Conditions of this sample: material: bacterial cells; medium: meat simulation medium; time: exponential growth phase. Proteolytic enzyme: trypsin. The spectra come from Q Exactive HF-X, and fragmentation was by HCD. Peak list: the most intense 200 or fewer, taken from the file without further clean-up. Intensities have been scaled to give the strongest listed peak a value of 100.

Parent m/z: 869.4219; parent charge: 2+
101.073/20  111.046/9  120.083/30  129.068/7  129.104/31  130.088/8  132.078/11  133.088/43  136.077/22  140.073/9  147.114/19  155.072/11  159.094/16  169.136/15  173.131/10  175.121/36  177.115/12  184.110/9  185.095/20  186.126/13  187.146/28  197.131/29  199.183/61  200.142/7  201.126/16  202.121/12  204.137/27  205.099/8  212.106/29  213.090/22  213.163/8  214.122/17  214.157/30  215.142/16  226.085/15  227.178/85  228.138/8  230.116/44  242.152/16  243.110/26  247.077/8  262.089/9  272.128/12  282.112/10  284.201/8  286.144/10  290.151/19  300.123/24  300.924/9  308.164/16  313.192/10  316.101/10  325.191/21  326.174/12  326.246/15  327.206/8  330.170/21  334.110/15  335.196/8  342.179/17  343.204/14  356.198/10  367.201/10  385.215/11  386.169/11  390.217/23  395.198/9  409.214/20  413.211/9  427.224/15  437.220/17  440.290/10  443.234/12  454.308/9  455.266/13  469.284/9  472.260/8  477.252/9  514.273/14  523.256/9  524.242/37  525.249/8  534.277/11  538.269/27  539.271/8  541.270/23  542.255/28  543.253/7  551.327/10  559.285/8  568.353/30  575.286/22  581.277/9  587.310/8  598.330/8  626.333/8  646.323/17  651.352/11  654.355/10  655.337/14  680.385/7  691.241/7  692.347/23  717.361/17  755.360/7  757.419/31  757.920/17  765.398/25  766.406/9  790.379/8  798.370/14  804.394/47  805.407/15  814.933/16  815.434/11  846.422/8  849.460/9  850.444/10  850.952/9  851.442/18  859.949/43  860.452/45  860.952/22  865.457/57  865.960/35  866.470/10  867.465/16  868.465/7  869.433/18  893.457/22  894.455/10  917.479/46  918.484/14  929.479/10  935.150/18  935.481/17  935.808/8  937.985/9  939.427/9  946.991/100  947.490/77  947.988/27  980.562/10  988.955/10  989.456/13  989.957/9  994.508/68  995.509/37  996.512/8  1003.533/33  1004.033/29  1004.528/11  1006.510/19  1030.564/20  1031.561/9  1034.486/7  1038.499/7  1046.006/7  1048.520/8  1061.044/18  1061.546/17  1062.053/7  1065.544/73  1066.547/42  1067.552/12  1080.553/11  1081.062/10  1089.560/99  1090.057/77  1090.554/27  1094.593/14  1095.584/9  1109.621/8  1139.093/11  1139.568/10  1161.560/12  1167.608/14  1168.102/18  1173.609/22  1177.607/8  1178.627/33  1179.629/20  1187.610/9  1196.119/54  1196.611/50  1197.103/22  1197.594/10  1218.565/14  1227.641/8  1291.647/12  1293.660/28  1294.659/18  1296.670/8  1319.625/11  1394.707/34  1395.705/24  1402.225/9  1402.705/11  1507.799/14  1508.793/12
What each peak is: 101.073 immonium Q, 129.104 y1-H2O, 130.088 y1-NH3, 147.114 y1, 247.077 b2, 316.101 b3-H2O, 334.110 b3, 575.286 y5, 646.323 y6, 717.361 y7, 804.394 y8, 917.479 y9, 918.484 y9 isotope, 1030.564 y10, 1031.561 y10 isotope, 1177.607 y11, 1227.641 y12-CH4SO, 1291.647 y12
Top candidate: MDSLNM[+15.9949]ILSAAGQQDK
Reliability: 0.90
Mods: oxidation on M6
Calculated monoisotopic mass: 1736.8073 Da
Precursor error: +12.6 ppm
Matched intensity: 9%
Further peaks fit a co-eluting peptide: QTLTDLATQNLTFDR (2+, m/z 868.96): 175.121 y1, 230.116 b2, 290.151 y2, 343.204 b3, 437.220 y3, 538.269 y4, 651.352 y5, 765.398 y6, 893.457 y7, 994.508 y8, 1065.544 y9, 1178.627 y10, 1293.660 y11, 1394.707 y12, 1507.799 y13